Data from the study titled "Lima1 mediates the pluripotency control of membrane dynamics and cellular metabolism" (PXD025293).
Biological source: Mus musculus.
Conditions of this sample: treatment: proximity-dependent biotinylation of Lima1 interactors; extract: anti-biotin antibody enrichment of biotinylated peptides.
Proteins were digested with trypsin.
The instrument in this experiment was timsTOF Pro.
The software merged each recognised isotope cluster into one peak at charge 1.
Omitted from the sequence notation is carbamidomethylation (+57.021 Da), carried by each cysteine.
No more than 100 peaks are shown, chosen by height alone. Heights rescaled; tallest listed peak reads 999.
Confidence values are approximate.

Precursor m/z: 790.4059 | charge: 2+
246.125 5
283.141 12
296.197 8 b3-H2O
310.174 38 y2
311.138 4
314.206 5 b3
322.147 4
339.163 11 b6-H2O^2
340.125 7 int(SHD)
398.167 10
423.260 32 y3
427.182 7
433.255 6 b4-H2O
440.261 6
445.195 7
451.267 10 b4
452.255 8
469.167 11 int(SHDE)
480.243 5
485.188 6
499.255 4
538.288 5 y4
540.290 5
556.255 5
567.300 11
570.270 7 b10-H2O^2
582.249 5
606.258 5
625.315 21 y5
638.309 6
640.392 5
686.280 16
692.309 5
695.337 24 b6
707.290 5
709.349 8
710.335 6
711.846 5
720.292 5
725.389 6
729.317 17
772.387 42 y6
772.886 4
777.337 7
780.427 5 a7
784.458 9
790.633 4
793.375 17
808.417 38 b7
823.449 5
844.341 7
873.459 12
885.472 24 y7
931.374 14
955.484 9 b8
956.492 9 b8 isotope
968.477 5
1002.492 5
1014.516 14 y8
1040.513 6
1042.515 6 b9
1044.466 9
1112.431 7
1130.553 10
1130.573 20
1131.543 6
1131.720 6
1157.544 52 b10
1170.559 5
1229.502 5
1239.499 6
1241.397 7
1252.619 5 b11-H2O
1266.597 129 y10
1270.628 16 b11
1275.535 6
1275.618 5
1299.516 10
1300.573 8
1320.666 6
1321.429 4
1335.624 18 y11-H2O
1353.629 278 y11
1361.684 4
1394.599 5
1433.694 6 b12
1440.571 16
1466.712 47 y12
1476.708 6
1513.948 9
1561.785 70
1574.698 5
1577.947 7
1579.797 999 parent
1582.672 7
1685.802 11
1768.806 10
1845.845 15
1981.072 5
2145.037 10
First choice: LISHDELFSDIYK (secure, 99%)
Bond coverage: 12 of 12; Source protein: Translationally-controlled tumor protein (Tpt1, P63028); Protein positions: 7-19; Organism: Mus musculus; Cleavage: one end was not made by the enzyme; Residues the ladder does not order: none